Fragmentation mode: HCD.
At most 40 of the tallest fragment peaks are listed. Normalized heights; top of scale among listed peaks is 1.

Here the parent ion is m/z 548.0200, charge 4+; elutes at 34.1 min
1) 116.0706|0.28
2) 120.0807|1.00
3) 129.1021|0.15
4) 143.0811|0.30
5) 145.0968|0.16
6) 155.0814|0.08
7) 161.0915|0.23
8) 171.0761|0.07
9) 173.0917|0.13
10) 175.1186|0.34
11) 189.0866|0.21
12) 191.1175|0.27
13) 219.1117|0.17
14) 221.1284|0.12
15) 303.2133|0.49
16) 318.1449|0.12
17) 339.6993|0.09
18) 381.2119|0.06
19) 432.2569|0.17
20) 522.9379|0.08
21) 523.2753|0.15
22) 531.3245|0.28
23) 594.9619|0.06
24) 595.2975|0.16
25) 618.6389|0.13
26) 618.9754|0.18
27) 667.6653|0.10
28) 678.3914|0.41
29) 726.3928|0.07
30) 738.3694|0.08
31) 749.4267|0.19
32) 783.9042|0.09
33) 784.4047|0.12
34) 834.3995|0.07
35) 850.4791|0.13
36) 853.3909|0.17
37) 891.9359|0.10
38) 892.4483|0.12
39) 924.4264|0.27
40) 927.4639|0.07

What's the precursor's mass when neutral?
The expression (m/z − 1.00728) × 4 evaluates to 2188.051 Da.

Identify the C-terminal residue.
Arginine, symbol R.

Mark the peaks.
ion	m/z
F immonium	120.0807
internal-AT-CO	145.0968
internal-AT-H2O	155.0814
a_2	161.0915
b_2-H2O	171.0761
internal-AT	173.0917
y_1	175.1186
b_2	189.0866
internal-FA-CO	191.1175
internal-FA	219.1117
y_2	303.2133
b_3-H2O	318.1449
y_5^2	339.6993
y_3	432.2569
y_13^3	522.9379
y_13^3 isotope	523.2753
y_4	531.3245
y_15^3	594.9619
y_16^3	618.6389
y_16^3 isotope	618.9754
y_17^3	667.6653
y_5	678.3914
y_12^2	726.3928
y_6	749.4267
y_13^2	783.9042
y_13^2 isotope	784.4047
y_7	850.4791
y_15^2	891.9359
y_16^2	927.4639

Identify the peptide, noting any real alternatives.
1. STFATDDRKEGMTAFVEKR (prob. 0.99)

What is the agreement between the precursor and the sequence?
Referenced to the computed m/z of 548.0218, the error is -3.4 ppm.

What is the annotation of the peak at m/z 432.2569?
The annotation at m/z 432.2569 is y_3, which stands for the last 3 residues (EKR), charge 1+.

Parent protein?
Enoyl-CoA hydratase, mitochondrial (ECHS1, P30084), residues 265 to 283.

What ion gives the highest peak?
The peak at m/z 120.0807 is the ion F immonium, which here means the immonium ion of phenylalanine.